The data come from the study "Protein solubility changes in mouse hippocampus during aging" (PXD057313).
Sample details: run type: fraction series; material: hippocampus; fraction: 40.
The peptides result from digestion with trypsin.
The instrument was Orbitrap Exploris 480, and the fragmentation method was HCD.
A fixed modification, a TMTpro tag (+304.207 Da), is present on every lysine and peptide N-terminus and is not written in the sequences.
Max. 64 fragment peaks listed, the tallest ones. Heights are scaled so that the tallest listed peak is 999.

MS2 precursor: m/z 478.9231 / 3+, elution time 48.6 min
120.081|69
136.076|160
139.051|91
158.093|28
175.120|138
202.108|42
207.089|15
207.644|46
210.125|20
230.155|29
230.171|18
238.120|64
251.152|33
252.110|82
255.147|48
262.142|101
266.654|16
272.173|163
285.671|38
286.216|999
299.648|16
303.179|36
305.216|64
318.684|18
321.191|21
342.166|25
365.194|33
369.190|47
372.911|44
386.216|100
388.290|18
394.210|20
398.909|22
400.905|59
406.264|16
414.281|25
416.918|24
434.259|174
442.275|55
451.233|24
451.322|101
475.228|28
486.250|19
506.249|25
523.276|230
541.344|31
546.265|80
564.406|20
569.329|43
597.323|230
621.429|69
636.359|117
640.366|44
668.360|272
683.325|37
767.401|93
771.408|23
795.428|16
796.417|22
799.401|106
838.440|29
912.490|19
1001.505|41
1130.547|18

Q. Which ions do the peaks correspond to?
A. 175.120: y1+, 272.173: y2+, 386.216: y3+, 523.276: y4+, 262.142: y4++, 636.359: y5+, 318.684: y5++, 767.401: y6+, 838.440: y7+, 1001.505: y8+, 434.259: b1+, 597.323: b2+, 668.360: b3+, 799.401: b4+, 912.490: b5+, 158.093: y1-NH3+, 255.147: y2-NH3+, 369.190: y3-NH3+, 506.249: y4-NH3+, 406.264: a1+, 569.329: a2+, 640.366: a3+, 771.408: a4+, 251.152: int. LH, 252.110: int. HN, 365.194: int. LHN, 136.076: immonium Y, 305.216: tag ion

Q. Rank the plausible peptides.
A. EYAMLHNPR - high